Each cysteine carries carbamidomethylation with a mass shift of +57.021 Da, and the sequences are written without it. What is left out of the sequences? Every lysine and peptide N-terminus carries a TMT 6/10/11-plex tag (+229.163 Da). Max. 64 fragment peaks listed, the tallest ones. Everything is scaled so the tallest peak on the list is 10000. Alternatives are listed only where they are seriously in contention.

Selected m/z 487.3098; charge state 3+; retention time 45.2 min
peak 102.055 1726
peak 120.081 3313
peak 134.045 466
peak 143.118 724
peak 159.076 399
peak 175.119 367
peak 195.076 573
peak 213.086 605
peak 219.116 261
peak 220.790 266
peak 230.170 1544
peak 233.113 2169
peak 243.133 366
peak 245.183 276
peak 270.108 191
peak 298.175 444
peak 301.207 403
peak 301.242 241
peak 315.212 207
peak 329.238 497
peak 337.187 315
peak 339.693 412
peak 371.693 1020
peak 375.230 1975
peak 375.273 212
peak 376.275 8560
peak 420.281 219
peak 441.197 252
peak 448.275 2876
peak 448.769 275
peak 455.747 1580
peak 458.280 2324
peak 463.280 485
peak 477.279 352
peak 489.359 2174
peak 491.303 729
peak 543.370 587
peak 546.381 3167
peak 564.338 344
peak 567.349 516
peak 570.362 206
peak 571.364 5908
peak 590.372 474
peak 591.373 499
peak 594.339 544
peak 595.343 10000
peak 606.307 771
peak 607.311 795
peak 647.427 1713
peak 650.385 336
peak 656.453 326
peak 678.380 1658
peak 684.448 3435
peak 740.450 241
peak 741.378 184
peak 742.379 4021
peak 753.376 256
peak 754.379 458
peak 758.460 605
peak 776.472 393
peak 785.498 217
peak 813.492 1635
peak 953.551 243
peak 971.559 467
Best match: VELLETGIK
ID confidence: 99%
Other contenders: none
Chemical formula: C61[13C]8H120N12[15N]2O19
Calculated monoisotopic mass: 1458.9063 Da
Precursor error: +0.9 ppm
Bond coverage: 8 of 8
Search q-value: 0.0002
From protein: ATP synthase subunit beta (atpD, A0A6P1ZNR4)
Residues: 130-138
Neutral mass: 1458.908 Da
Order taken from the database: none
Ions assigned:
376.275,y1
489.359,y2
245.183,y2(2+)
546.381,y3
647.427,y4
776.472,y5
329.238,b1
458.280,b2
571.364,b3
684.448,b4
813.492,b5
971.559,b7
315.212,y4-18(2+)
758.460,y5-18
953.551,b7-18
301.242,a1
543.370,a3
656.453,a4
785.498,a5
159.076,internal TG
243.133,internal EL
102.055,imm(E)
230.170,whole tag

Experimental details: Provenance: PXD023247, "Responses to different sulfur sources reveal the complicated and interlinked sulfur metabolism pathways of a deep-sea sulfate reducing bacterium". The biological source of the sample is Oceanidesulfovibrio marinus. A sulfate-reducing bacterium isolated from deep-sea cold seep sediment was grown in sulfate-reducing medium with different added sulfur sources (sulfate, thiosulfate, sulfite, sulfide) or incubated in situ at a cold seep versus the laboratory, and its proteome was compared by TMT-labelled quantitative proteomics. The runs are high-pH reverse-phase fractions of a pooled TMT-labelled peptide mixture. Sample details: run type: fraction series; strain: CS1; material: cells. Digestion was done with trypsin. Fragmentation: HCD; instrument: Q Exactive Plus.